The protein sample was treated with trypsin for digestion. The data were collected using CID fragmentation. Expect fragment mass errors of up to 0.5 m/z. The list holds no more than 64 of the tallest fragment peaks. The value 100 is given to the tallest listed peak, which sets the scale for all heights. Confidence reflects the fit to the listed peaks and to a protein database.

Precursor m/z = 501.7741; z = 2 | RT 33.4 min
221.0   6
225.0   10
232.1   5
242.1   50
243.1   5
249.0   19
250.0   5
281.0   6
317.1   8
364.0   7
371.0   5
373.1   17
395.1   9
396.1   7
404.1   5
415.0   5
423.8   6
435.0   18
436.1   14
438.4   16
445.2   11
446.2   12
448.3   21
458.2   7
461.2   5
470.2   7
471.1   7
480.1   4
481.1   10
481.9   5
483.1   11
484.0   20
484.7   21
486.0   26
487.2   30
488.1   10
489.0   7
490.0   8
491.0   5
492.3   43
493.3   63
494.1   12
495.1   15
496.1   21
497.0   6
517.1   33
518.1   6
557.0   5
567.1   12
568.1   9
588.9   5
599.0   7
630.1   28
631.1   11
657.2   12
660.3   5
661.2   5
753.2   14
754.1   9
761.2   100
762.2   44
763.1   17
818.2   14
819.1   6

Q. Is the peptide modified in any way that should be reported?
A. No, none to report.

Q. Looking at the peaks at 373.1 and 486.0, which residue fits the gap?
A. The match is leucine or isoleucine (L/I): gap 112.9, residue mass 113.1.

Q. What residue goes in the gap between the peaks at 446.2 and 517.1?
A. Gap of 70.9 observed, consistent with residue mass 71.0 for alanine (A).

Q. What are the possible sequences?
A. IQMIAEAAR (confidence 0.99)

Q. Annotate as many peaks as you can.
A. 225.0 -> b2-NH3, 242.1 -> b2, 317.1 -> y3, 373.1 -> b3, 445.2 -> y8++, 446.2 -> y4, 458.2 -> a4, 486.0 -> b4, 492.3 -> p-H2O++, 517.1 -> y5, 518.1 -> y5 iso1, 630.1 -> y6, 631.1 -> y6 iso1, 761.2 -> y7, 762.2 -> y7 iso1

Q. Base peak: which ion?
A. The m/z 761.2 peak is y7, meaning the last 7 residues (MIAEAAR), charge 1+.

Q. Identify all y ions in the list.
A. y3, y4, y5, y6, y7 and y8.

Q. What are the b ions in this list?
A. b2, b3 and b4.